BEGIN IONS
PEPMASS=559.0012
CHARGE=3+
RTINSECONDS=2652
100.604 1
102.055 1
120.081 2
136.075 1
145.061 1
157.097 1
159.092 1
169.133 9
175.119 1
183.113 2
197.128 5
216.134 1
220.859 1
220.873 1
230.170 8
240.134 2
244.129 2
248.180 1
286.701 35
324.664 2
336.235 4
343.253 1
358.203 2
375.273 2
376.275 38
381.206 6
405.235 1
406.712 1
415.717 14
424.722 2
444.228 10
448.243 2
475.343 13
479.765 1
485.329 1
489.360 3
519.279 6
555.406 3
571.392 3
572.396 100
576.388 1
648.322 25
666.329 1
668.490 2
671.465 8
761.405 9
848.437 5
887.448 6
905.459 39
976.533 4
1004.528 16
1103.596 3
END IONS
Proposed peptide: [+229.1629]-SMAELSGVVPVK[+229.1629], probability 99%
Elemental formula: C69[13C]8H133N15[15N]2O21S; Calculated mass: 1673.9792 Da; Mass error: +1.5 ppm; Share of listed intensity explained: 82%; Bonds covered: 10 of 11; Observed mass: 1673.982 Da; Residues whose order the peaks leave open: S1-M2
Marked peaks:
mz,ion
102.055,imm. E
145.061,internal SG
157.097,internal GV
169.133,internal VP-CO
197.128,internal VP
230.170,whole tag
244.129,internal SGV
286.701,y3++
336.235,y4++
376.275,y1
448.243,b2
475.343,y2
519.279,b3
572.396,y3
648.322,b4
671.465,y4
761.405,b5
848.437,b6
887.448,b7-H2O
905.459,b7
976.533,a8
1004.528,b8
1103.596,b9

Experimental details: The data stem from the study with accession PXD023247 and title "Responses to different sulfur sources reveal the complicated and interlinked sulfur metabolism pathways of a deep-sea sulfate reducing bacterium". Organism of origin: Oceanidesulfovibrio marinus. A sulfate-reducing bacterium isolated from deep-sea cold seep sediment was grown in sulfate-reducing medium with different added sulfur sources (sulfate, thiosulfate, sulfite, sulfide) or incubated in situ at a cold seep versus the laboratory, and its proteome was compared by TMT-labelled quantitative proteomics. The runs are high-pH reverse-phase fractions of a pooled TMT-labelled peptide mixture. The sample: run type: fraction series; strain: CS1; material: cells. Proteolysis: trypsin. Acquired on Q Exactive Plus with HCD.